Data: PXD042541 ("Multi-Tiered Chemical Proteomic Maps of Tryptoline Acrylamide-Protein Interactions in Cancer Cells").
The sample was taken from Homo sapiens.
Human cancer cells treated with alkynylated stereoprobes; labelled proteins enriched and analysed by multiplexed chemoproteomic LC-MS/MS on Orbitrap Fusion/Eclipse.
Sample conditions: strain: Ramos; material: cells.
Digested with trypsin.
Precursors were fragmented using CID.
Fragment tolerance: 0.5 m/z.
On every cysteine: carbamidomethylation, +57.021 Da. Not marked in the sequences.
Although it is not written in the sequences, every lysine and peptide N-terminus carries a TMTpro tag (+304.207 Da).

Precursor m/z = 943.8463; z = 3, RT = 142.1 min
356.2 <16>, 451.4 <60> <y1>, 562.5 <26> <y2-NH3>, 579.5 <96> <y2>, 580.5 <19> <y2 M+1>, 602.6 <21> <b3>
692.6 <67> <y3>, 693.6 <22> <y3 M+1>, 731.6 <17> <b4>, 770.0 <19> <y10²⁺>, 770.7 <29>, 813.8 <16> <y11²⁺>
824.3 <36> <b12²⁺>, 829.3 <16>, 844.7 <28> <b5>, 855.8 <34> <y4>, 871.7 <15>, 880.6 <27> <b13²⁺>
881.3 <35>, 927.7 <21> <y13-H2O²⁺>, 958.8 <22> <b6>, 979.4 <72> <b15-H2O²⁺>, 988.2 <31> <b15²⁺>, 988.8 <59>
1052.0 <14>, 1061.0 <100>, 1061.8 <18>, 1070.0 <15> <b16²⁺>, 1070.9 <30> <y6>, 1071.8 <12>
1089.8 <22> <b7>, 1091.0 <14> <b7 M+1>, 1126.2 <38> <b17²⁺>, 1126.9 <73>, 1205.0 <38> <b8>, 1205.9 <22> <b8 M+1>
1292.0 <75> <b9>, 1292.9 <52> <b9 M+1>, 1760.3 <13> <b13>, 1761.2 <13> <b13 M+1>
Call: ALIELNMDSPEELQSYIQK [confident]
Modified residues: only the fixed ones
Molecular formula: C113[13C]14H207N25[15N]4O40S
Calculated monoisotopic mass: 2828.5127 Da
Mass error: +1.5 ppm
Backbone bonds with an ion: 13 of 18
Neutral mass: 2828.517 Da